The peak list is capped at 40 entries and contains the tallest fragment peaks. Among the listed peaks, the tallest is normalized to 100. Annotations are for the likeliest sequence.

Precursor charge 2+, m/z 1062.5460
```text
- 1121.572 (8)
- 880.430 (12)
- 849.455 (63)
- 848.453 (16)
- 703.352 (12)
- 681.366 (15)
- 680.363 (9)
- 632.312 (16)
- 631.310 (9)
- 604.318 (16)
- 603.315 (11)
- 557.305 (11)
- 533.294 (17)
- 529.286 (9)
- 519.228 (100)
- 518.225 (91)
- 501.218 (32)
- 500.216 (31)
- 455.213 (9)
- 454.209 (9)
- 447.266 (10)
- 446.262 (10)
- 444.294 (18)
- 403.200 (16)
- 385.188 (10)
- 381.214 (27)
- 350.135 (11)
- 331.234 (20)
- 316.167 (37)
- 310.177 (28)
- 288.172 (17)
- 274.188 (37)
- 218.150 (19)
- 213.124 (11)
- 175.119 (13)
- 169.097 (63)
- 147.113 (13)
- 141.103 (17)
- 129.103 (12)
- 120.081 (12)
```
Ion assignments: 175.119 y1; 274.188 y2; 557.305 y5; 880.430 y8; 1121.572 y11; 120.081 imm(F)
Leading candidate: ALGGSALAQSFGAIGHEAPDVR
Conf.: low
Lower-ranked matches: none close
Precursor neutral mass: 2123.077 Da

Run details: The sample was prepared from Neurospora crassa. Sample conditions: strain: FGSC 2489; genotype: wild type; medium: Vogel's salts, pre-grown on 2% sucrose; treatment: D-galacturonic acid + L-rhamnose; dose: 1 mM each; time: 2 minute. Protein digestion was performed with trypsin. The instrument used was Q Exactive.